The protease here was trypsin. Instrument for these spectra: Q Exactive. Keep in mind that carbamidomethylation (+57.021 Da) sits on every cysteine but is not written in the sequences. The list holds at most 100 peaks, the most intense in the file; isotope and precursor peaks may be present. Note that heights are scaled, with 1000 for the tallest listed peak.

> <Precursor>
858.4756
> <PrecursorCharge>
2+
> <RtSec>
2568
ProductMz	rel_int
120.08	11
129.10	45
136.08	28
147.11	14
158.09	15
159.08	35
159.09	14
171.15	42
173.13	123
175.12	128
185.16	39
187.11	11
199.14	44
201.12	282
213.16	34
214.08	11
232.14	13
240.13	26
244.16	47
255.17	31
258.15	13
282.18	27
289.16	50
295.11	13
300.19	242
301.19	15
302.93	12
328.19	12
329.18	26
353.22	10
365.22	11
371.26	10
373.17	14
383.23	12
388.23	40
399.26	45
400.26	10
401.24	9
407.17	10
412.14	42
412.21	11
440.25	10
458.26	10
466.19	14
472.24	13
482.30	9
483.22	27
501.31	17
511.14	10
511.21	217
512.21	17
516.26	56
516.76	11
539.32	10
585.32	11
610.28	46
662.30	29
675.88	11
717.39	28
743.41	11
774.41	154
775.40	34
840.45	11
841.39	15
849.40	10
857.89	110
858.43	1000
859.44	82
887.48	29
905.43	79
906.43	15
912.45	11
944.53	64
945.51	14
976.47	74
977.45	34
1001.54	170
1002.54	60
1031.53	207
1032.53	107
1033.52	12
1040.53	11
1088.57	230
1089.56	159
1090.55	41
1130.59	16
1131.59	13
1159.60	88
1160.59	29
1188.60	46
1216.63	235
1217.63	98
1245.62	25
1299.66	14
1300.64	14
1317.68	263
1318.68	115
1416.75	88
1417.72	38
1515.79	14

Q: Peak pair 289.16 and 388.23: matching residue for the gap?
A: The peaks are 99.07 apart, matching valine (V) with residue mass 99.07.

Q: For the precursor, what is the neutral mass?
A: 1714.937 Da, which is the difference m/z − 1.00728 multiplied by 2.

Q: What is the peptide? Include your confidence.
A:
#1 TVVVTGASGGIGSEIVNR (0.90)

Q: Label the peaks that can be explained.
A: 175.12 (y1), 289.16 (y2), 388.23 (y3), 501.31 (y4), 717.39 (y6), 774.41 (y7), 887.48 (y8), 944.53 (y9), 1001.54 (y10), 1088.57 (y11), 1159.60 (y12), 1216.63 (y13), 1317.68 (y14), 1416.75 (y15), 1515.79 (y16), 201.12 (b2), 300.19 (b3), 399.26 (b4), 158.09 (y1-17), 1299.66 (y14-18), 1300.64 (y14-17), 282.18 (b3-18), 482.30 (b5-18), 539.32 (b6-18), 173.13 (a2), 371.26 (a4), 159.08 (internal TG), 171.15 (internal VV-28), 185.16 (internal IV-28), 199.14 (internal VV), 213.16 (internal IV), 240.13 (internal VTG-18), 258.15 (internal VTG), 329.18 (internal VTGA), 1002.54 (y10 13C), 1217.63 (y13 13C), 1318.68 (y14 13C)

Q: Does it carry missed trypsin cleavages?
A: None were missed.

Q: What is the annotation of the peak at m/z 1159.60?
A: The peak at m/z 1159.60 is the ion y12, which here means the last 12 residues (ASGGIGSEIVNR), charge 1+.

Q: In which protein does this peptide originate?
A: Short-chain dehydrogenase/reductase (FRAAL0420, Q0RTK3), residues 16 to 33.